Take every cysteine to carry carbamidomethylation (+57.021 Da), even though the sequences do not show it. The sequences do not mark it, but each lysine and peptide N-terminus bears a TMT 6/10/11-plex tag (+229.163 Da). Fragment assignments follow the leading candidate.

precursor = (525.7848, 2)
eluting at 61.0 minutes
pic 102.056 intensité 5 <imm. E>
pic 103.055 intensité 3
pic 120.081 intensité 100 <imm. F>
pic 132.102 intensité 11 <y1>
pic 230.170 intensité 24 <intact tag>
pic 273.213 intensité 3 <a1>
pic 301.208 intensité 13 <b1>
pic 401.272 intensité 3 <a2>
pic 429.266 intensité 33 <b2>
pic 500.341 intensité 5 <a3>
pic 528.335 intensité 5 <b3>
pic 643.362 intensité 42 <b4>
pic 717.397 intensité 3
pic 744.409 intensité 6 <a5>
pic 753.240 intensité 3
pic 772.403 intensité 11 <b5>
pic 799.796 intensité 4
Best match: AQVDEFL
How sure: 0.99
Chemical formula: C45[13C]4H76N9[15N]O15; Calculated monoisotopic mass: 1049.5596 Da; Error: -4.3 ppm; Matched intensity: 95%; Bond coverage: 6 of 6; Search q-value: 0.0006; Protein's organism: Danio rerio; Residues whose order the peaks leave open: none

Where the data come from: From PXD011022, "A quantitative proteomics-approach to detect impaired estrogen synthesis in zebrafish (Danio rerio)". Source species: Danio rerio. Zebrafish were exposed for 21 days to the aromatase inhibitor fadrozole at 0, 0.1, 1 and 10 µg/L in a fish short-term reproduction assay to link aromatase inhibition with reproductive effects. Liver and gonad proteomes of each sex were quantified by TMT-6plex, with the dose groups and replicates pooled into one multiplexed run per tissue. Conditions of this sample: material: liver; time: 21 days exposure. Protease for the digest: trypsin. Run on Q Exactive.